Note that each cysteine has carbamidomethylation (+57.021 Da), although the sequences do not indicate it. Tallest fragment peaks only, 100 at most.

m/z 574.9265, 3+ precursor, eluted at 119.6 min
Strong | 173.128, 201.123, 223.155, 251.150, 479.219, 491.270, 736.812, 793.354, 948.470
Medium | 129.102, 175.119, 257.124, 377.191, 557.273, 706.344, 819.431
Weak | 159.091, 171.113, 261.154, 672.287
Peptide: HLEVGDDFRFGCDR
Certainty: fairly confident
Modifications: only the fixed ones | Formula: C73H107N23O24S | Monoisotopic mass: 1721.7580 Da | Mass error: -0.2 ppm | Explained intensity: 41% | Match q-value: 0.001 | Source protein: Riboflavin biosynthesis protein (ribF, Q88Q93) | Organism: Pseudomonas putida
Interpreted peaks: {"y1": 175.119, "y7(2+)": 479.219, "y11(2+)": 672.287, "y12(2+)": 736.812, "y13(2+)": 793.354, "b2": 251.150, "a2": 223.155}

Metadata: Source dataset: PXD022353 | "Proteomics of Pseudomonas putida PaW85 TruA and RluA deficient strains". The analysed material came from Pseudomonas putida KT2440. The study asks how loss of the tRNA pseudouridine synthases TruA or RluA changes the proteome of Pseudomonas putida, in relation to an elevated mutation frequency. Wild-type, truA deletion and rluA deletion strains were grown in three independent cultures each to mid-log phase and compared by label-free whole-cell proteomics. Cells grown in M9 glucose + casamino acids to mid-log (OD580 ~1.0); whole-cell proteome trypsin digested; label-free LC-MS/MS on Agilent 1200 nanoLC with LTQ Orbitrap XL; MaxQuant/Perseus quantification. Experimental condition: strain: PaW85 (KT2440 isogenic); material: whole cells; genotype: wild type; medium: M9 glucose + casamino acids; time: mid-log phase. The protein sample was treated with trypsin for digestion. The spectra were recorded on LTQ Orbitrap XL.